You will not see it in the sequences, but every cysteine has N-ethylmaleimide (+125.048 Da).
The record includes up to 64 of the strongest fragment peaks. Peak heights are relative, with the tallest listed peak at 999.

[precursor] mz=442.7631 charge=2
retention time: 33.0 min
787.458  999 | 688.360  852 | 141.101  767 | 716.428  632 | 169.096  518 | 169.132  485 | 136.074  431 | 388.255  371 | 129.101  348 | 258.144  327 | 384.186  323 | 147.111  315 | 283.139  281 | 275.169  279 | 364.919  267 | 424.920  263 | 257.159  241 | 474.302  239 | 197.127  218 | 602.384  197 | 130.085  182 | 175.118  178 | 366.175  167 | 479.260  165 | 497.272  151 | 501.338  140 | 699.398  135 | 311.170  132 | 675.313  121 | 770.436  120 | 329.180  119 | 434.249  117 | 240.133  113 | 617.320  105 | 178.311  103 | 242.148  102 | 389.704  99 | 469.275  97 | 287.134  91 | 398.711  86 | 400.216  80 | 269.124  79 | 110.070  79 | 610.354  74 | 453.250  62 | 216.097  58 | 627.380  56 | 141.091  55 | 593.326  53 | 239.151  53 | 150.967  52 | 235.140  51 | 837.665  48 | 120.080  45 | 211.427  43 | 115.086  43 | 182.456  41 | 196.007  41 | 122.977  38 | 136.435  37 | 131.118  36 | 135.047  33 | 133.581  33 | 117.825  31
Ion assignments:
  129.10 y1-H2O
  130.09 y1-NH3
  141.10 a2
  147.11 y1
  169.10 b2
  216.10 int(NT)
  242.15 int(LQ)
  257.16 y2-H2O
  258.14 y2-NH3
  269.12 int(ANT-H2O)
  275.17 y2
  283.14 b3
  287.13 int(ANT)
  311.17 int(NTI-H2O)
  329.18 int(NTI)
  366.18 b4-H2O
  384.19 b4
  388.26 y3
  400.22 int(ANTI)
  434.25 p-NH3²⁺
  469.28 a5
  479.26 b5-H2O
  497.27 b5
  501.34 y4
  593.33 b6-NH3
  602.38 y5
  610.35 b6
  699.40 y6-NH3
  716.43 y6
  770.44 y7-NH3
  787.46 y7
Top hit: PANTILQK
P(correct): 99%
Modifications: none
Molecular formula: C39H69N11O12
Calculated monoisotopic mass: 883.5127 Da
Mass error: -1.2 ppm
Explained intensity: 63%
Precursor neutral mass: 883.512 Da

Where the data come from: Species listed for the study: Yarrowia lipolytica and Rhodotorula toruloides. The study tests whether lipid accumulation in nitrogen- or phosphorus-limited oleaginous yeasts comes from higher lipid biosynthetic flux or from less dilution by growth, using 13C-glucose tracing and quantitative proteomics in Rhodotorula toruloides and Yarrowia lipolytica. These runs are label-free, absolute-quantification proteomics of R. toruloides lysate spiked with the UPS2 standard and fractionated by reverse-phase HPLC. Digestion protease: trypsin. The peptide ions were fragmented by HCD.